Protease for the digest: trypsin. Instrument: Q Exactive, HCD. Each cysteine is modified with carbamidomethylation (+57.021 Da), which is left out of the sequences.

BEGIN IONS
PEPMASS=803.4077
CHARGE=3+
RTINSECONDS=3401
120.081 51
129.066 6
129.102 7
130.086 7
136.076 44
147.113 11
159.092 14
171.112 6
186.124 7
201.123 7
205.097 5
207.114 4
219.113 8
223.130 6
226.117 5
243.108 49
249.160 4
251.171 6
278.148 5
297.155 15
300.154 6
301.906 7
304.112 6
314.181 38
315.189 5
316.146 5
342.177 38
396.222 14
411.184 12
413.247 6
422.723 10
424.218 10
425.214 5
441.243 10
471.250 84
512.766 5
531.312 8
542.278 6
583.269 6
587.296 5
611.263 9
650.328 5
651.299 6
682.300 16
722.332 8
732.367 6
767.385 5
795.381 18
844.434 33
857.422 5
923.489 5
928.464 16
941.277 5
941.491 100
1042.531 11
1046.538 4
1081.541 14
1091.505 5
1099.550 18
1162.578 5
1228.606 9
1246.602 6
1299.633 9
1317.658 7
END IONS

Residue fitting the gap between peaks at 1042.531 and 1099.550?
The two peaks differ by 57.019; this matches glycine (G), residue mass 57.021.

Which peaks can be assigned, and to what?
147.113 -> y1; 531.312 -> y5; 844.434 -> y8; 422.723 -> y8^2+; 941.491 -> y9; 471.250 -> y9^2+; 1042.531 -> y10; 1099.550 -> y11; 1317.658 -> y13; 129.066 -> b2; 243.108 -> b3; 342.177 -> b4; 441.243 -> b5; 857.422 -> b9; 928.464 -> b10; 1162.578 -> b12; 129.102 -> y1-18; 130.086 -> y1-17; 923.489 -> y9-18; 512.766 -> y10-18^2+; 1081.541 -> y11-18; 1228.606 -> y12-18; 1299.633 -> y13-18; 650.328 -> y13-18^2+; 732.367 -> y14-17^2+; 767.385 -> y15-18^2+; 424.218 -> b5-17; 314.181 -> a4; 413.247 -> a5; 201.123 -> VT internal; 205.097 -> FG internal; 219.113 -> AF internal; 300.154 -> DIA internal; 304.112 -> TSD internal; 411.184 -> PPTD internal; 611.263 -> PPTDAE internal; 120.081 -> imm. F; 136.076 -> imm. Y

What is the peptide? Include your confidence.
AGNVVTSDIAYAFGTPPTDAEAIK (99%)

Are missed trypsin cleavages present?
Missed cleavages: none.